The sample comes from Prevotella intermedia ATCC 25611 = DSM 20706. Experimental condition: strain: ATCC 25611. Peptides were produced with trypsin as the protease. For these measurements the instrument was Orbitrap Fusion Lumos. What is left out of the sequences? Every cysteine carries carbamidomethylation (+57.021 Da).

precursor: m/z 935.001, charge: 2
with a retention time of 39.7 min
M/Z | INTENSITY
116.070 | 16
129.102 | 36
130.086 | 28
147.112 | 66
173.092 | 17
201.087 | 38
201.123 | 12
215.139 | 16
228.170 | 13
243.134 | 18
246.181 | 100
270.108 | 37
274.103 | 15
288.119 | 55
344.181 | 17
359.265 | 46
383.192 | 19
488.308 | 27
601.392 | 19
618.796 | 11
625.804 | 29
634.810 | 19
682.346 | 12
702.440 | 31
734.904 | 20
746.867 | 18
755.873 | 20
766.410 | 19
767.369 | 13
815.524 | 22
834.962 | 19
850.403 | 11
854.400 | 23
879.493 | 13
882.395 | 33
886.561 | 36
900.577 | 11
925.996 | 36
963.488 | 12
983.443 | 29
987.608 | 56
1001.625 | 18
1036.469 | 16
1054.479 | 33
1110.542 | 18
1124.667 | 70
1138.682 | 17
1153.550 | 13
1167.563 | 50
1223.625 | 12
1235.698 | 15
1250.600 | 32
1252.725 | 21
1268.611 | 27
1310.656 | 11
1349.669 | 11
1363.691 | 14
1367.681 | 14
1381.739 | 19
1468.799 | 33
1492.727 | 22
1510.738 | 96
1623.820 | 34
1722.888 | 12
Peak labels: y1 (147.112), y2 (246.181), y3 (359.265), y4 (488.308), y5 (601.392), y6 (702.440), y7 (815.524), y8 (886.561), y9 (987.608), y10 (1124.667), y11 (1252.725), y13 (1468.799), y13 2+ (734.904), y15 2+ (834.962), b2 (201.087), b3 (288.119), b8 (882.395), b9 (983.443), b10 (1054.479), b11 (1167.563), b12 (1268.611), b12 2+ (634.810), b14 (1510.738), b14 2+ (755.873), b15 (1623.820), b16 (1722.888), y1-H2O (129.102), y1-NH3 (130.086), y2-H2O (228.170), y11-NH3 (1235.698), b3-H2O (270.108), b4-H2O (383.192), b10-H2O (1036.469), b12-H2O (1250.600), b12-H2O 2+ (625.804), b13-H2O (1363.691), b13-H2O 2+ (682.346), b14-H2O (1492.727), b14-H2O 2+ (746.867), a2 (173.092), a8 (854.400), precursor-H2O 2+ (925.996), int SL (201.123), int LT (215.139), int LE (243.134), int E[Methyl]SL (344.181)
Ranking:
* GE[Methyl]SLSEQHTALTLEIVK [90%]
Mods: methylation on E2 | Chemical formula: C81H137N21O29 | Calculated mass: 1867.9891 Da | Bonds covered: 14 of 16 | Measured neutral mass: 1867.987 Da | Stretches of unproven order: G1-E2, S5-E6